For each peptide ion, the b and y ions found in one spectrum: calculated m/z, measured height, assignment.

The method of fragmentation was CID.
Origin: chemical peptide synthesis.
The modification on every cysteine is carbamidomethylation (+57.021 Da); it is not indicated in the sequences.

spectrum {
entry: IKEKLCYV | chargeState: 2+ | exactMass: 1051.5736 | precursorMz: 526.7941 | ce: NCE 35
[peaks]
242.186 = 15.0 b2, 281.150 = 15.0 y2, 341.683 = 3.0 y5²⁺, 371.229 = 11.0 b3
386.723 = 1.0 b6²⁺, 441.180 = 9.0 y3, 468.255 = 70.0 b7²⁺, 470.252 = 68.0 y7²⁺
499.324 = 10.0 b4, 554.264 = 4.0 y4, 612.408 = 9.0 b5, 682.359 = 16.0 y5
772.439 = 18.0 b6, 811.402 = 100.0 y6, 935.502 = 6.0 b7, 939.497 = 7.0 y7
}

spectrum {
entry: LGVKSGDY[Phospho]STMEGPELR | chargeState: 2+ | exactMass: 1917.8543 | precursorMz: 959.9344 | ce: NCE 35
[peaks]
270.181 = 2.0 b3, 288.203 = 12.0 y2, 398.276 = 12.0 b4, 417.246 = 6.0 y3
485.308 = 17.0 b5, 494.213 = 2.0 b9²⁺, 510.245 = 5.0 y9²⁺, 514.298 = 21.0 y4
542.330 = 8.0 b6, 544.737 = 8.0 b10²⁺, 571.320 = 100.0 y5, 610.257 = 9.0 b11²⁺
631.760 = 5.0 y10²⁺, 657.357 = 43.0 b7, 674.778 = 2.0 b12²⁺, 689.273 = 8.0 y11²⁺
700.362 = 54.0 y6, 761.300 = 6.0 y13²⁺, 816.337 = 22.0 b15²⁺, 825.347 = 69.0 y14²⁺
831.403 = 28.0 y7, 872.879 = 19.0 b16²⁺, 874.882 = 29.0 y15²⁺, 900.386 = 21.0 b8
903.392 = 29.0 y16²⁺, 932.451 = 57.0 y8, 987.418 = 11.0 b9, 1019.483 = 37.0 y9
1088.466 = 12.0 b10, 1219.506 = 23.0 b11, 1262.512 = 72.0 y10, 1348.549 = 51.0 b12
1377.539 = 17.0 y11, 1405.571 = 10.0 b13, 1434.561 = 65.0 y12, 1502.623 = 1.0 b14
1521.593 = 95.0 y13, 1631.666 = 15.0 b15, 1649.688 = 1.0 y14, 1744.750 = 14.0 b16
}

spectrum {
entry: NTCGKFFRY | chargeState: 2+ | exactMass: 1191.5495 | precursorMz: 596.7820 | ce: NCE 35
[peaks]
182.081 = 25.0 y1, 216.098 = 12.0 b2, 281.126 = 4.0 b5²⁺, 316.663 = 1.0 y4²⁺
338.182 = 15.0 y2, 354.660 = 1.0 b6²⁺, 376.129 = 12.0 b3, 380.711 = 12.0 y5²⁺
409.221 = 2.0 y6²⁺, 433.150 = 12.0 b4, 485.251 = 25.0 y3, 489.237 = 100.0 y7²⁺
506.245 = 100.0 b8²⁺, 539.761 = 51.0 y8²⁺, 561.245 = 26.0 b5, 632.319 = 67.0 y4
708.313 = 8.0 b6, 760.414 = 11.0 y5, 817.436 = 46.0 y6, 855.382 = 7.0 b7
977.466 = 37.0 y7, 1011.483 = 9.0 b8
}

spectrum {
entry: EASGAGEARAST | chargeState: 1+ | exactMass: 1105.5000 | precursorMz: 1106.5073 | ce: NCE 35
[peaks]
434.236 = 2.0 y4, 505.273 = 46.0 y5, 602.242 = 2.0 b7, 673.279 = 2.0 b8
691.337 = 3.0 y7, 762.374 = 3.0 y8, 819.396 = 11.0 y9, 829.380 = 32.0 b9
900.417 = 8.0 b10, 906.428 = 14.0 y10, 977.465 = 100.0 y11, 987.449 = 35.0 b11
}

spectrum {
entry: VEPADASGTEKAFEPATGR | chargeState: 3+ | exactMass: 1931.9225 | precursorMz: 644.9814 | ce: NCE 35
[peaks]
229.118 = 6.6 b2, 501.278 = 4.9 y5, 632.320 = 3.3 y12²⁺, 711.355 = 1.6 y14²⁺
716.833 = 4.9 b14²⁺, 768.868 = 3.3 y15²⁺, 852.913 = 100.0 y17²⁺
}

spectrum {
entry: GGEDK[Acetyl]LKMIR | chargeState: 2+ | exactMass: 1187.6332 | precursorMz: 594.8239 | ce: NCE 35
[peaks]
175.119 = 9.0 y1, 244.093 = 5.0 b3, 288.203 = 25.0 y2, 330.715 = 1.0 y5²⁺
359.120 = 6.0 b4, 385.706 = 3.0 b7²⁺, 415.768 = 59.0 y6²⁺, 419.243 = 100.0 y3
473.281 = 86.0 y7²⁺, 507.768 = 4.0 b9²⁺, 529.225 = 35.0 b5, 537.802 = 33.0 y8²⁺
547.338 = 93.0 y4, 566.313 = 55.0 y9²⁺, 642.309 = 28.0 b6, 660.423 = 65.0 y5
770.404 = 17.0 b7, 830.528 = 22.0 y6, 901.445 = 23.0 b8, 945.555 = 23.0 y7
1014.529 = 42.0 b9, 1074.598 = 1.0 y8
}

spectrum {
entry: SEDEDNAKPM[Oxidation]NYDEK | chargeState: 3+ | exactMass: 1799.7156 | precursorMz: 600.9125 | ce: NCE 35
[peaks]
217.082 = 6.0 b2, 276.155 = 3.0 y2, 332.109 = 2.0 b3, 456.692 = 5.0 y7²⁺
461.151 = 2.0 b4, 520.740 = 4.0 y8²⁺, 556.258 = 5.0 y9²⁺, 576.178 = 2.0 b5
613.280 = 3.0 y10²⁺, 670.793 = 13.0 y11²⁺, 735.314 = 13.0 y12²⁺, 761.258 = 4.0 b7
763.291 = 6.0 b13²⁺, 792.828 = 100.0 y13²⁺, 827.812 = 2.0 b14²⁺, 857.349 = 1.0 y14²⁺
912.377 = 2.0 y7
}

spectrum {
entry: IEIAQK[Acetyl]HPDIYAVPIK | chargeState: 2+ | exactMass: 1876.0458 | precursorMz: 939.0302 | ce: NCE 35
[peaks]
356.218 = 3.0 b3, 357.250 = 51.0 y3, 427.255 = 2.0 b4, 456.318 = 6.0 y4
527.355 = 5.0 y5, 555.314 = 3.0 b5, 576.824 = 1.0 y10²⁺, 594.325 = 4.0 b10²⁺
661.877 = 6.0 y11²⁺, 690.419 = 10.0 y6, 711.375 = 2.0 b12²⁺, 725.419 = 15.0 b6
760.909 = 3.0 b13²⁺, 761.425 = 29.0 y13²⁺, 803.503 = 12.0 y7, 809.435 = 3.0 b14²⁺
817.967 = 47.0 y14²⁺, 862.478 = 49.0 b7, 865.977 = 2.0 b15²⁺, 882.488 = 4.0 y15²⁺
918.529 = 6.0 y8, 959.531 = 2.0 b8, 1015.582 = 81.0 y9, 1074.558 = 11.0 b9
1152.641 = 52.0 y10, 1187.642 = 9.0 b10, 1322.747 = 17.0 y11, 1350.705 = 7.0 b11
1421.742 = 12.0 b12, 1450.805 = 5.0 y12, 1520.811 = 85.0 b13, 1521.842 = 100.0 y13
1730.948 = 2.0 b15
}

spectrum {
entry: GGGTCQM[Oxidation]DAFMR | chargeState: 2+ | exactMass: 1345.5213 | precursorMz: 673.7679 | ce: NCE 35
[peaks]
273.119 = 9.7 b4, 306.159 = 38.7 y2, 393.667 = 3.2 y6²⁺, 433.150 = 6.5 b5
453.228 = 100.0 y3, 524.265 = 51.6 y4, 537.712 = 70.9 y8²⁺, 561.209 = 12.9 b6
588.236 = 45.2 y9²⁺, 616.746 = 64.5 y10²⁺, 639.292 = 70.9 y5, 645.257 = 22.6 y11²⁺
708.244 = 6.5 b7, 786.327 = 61.3 y6, 823.271 = 25.8 b8, 894.308 = 35.5 b9
914.386 = 70.9 y7, 1041.376 = 32.3 b10, 1074.417 = 58.1 y8, 1172.417 = 35.5 b11
}

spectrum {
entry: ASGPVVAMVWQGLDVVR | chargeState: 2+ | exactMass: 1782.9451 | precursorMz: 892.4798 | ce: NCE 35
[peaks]
274.187 = 4.0 y2, 313.151 = 2.0 b4, 373.256 = 13.0 y3, 412.219 = 6.0 b5
488.283 = 28.0 y4, 511.287 = 16.0 b6, 536.301 = 15.0 y9²⁺, 582.325 = 13.0 b7
601.367 = 7.0 y5, 637.340 = 4.0 y11²⁺, 658.388 = 73.0 y6, 686.874 = 3.0 y12²⁺
713.365 = 20.0 b8, 736.408 = 4.0 y13²⁺, 784.935 = 12.0 y14²⁺, 786.447 = 39.0 y7
812.433 = 44.0 b9, 813.445 = 33.0 y15²⁺, 856.961 = 11.0 y16²⁺, 972.526 = 100.0 y8
998.513 = 19.0 b10, 1071.595 = 50.0 y9, 1126.571 = 31.0 b11, 1183.593 = 55.0 b12
1202.635 = 46.0 y10, 1273.672 = 73.0 y11, 1296.677 = 11.0 b13, 1372.741 = 19.0 y12
1411.704 = 6.0 b14, 1510.772 = 5.0 b15, 1609.841 = 10.0 b16
}

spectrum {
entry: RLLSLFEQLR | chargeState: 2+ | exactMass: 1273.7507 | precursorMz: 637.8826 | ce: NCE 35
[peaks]
270.192 = 4.7 b2, 288.203 = 11.6 y2, 365.734 = 2.3 b6²⁺, 383.277 = 9.3 b3
403.232 = 4.7 y6²⁺, 416.262 = 65.1 y3, 430.255 = 7.0 b7²⁺, 470.309 = 11.6 b4
494.285 = 27.9 b8²⁺, 503.290 = 60.4 y8²⁺, 545.304 = 25.6 y4, 550.827 = 7.0 b9²⁺
559.832 = 18.6 y9²⁺, 583.393 = 37.2 b5, 692.373 = 20.9 y5, 730.461 = 39.5 b6
805.457 = 16.3 y6, 859.504 = 100.0 b7, 892.489 = 32.6 y7, 987.562 = 55.8 b8
1005.573 = 44.2 y8, 1100.646 = 48.8 b9, 1118.657 = 58.2 y9
}

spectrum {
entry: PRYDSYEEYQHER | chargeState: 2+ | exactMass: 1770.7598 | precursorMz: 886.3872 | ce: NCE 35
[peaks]
254.161 = 2.0 b2, 304.162 = 3.0 y2, 417.224 = 5.0 b3, 441.220 = 8.0 y3
456.198 = 3.0 b7²⁺, 520.720 = 1.0 b8²⁺, 532.251 = 82.0 b4, 569.279 = 5.0 y4
577.249 = 2.0 y8²⁺, 602.251 = 3.0 b9²⁺, 619.283 = 3.0 b5, 732.342 = 47.0 y5
734.810 = 6.0 b11²⁺, 759.810 = 2.0 y11²⁺, 782.347 = 11.0 b6, 799.331 = 14.0 b12²⁺
837.861 = 7.0 y12²⁺, 861.385 = 35.0 y6, 911.389 = 29.0 b7, 990.428 = 9.0 y7
1040.432 = 40.0 b8, 1153.491 = 13.0 y8, 1203.495 = 10.0 b9, 1240.523 = 100.0 y9
1331.554 = 19.0 b10, 1355.550 = 12.0 y10, 1468.613 = 3.0 b11, 1518.613 = 13.0 y11
1597.655 = 23.0 b12
}

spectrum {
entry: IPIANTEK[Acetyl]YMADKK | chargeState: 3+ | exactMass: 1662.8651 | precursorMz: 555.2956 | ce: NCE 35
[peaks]
211.144 = 5.8 b2, 275.208 = 9.6 y2, 378.191 = 1.9 y6²⁺, 455.256 = 1.9 b8²⁺
461.272 = 3.8 y4, 463.244 = 3.8 y7²⁺, 527.766 = 5.8 y8²⁺, 536.787 = 34.6 b9²⁺
592.312 = 3.8 y5, 602.308 = 1.9 b10²⁺, 635.311 = 5.8 y10²⁺, 637.826 = 1.9 b11²⁺
670.829 = 21.2 y11²⁺, 695.340 = 5.8 b12²⁺, 727.371 = 65.4 y12²⁺, 739.398 = 61.5 b7
755.376 = 3.8 y6, 775.898 = 100.0 y13²⁺, 909.504 = 3.8 b8, 1072.567 = 5.8 b9
}